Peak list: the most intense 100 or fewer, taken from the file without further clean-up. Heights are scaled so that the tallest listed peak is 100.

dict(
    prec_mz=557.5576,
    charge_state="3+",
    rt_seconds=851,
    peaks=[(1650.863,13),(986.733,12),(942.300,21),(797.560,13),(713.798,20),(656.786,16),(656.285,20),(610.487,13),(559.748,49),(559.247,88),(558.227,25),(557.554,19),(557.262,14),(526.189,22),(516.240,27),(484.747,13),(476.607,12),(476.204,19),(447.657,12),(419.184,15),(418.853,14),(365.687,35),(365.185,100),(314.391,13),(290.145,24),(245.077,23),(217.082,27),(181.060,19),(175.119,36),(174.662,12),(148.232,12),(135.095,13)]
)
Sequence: DEDGHGSEDGRPEDR (99%)
Modified residues: none
Formula: C63H95N23O31
Matched intensity: 70%
Bond coverage: 8 of 14
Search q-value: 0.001
Explained peaks:
mz,ion
175.119,y1
217.082,a2
245.077,b2
290.145,y2
365.185,y6(2+)
365.687,y6(2+) M+1
419.184,y3
476.204,y13(3+)
516.240,y4
557.554,precursor(3+)
559.247,y10(2+)
559.748,y10(2+) M+1
656.285,y12(2+)
656.786,y12(2+) M+1
713.798,y13(2+)
942.300,b9

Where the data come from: The sample was sourced from Marchantia polymorpha. The enzyme used for digestion was trypsin. Mass spectrometer Orbitrap Exploris 480, fragmentation HCD.